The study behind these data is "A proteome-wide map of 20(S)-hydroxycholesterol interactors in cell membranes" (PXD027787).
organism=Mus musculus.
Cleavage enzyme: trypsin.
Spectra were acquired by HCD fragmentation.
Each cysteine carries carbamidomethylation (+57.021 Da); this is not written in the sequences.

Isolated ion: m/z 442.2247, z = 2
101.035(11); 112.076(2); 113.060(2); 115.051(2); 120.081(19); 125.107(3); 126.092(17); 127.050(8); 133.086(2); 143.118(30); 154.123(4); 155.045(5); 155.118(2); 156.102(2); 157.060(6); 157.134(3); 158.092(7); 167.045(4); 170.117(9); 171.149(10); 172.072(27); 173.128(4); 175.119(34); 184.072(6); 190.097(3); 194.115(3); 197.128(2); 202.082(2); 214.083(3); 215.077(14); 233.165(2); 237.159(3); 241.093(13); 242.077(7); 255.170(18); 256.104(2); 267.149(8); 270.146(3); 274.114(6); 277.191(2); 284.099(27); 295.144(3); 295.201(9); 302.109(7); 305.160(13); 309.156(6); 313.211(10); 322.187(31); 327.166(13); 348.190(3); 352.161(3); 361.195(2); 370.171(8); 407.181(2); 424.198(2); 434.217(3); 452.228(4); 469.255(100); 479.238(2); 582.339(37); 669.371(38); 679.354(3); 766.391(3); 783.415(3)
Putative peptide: [Carbamyl]-GNSLFFR, fairly high
Share of listed intensity explained: 59%
Bond coverage: 6 of 6
Source protein: Mitochondrial carrier homolog 2 (Mtch2, Q791V5)
Order not shown by the fragments: none
Matched peaks: 101.035 is b1, 120.081 is Imm-F, 158.092 is y1-NH3, 175.119 is y1, 184.072 is internal-NS-H2O, 202.082 is internal-NS, 215.077 is b2, 267.149 is internal-FF-CO, 274.114 is a3, 284.099 is b3-H2O, 295.144 is internal-FF, 302.109 is b3, 305.160 is y2-NH3, 322.187 is y2, 348.190 is internal-SLF, 452.228 is y3-NH3, 469.255 is y3, 582.339 is y4, 669.371 is y5, 766.391 is y6-NH3, 783.415 is y6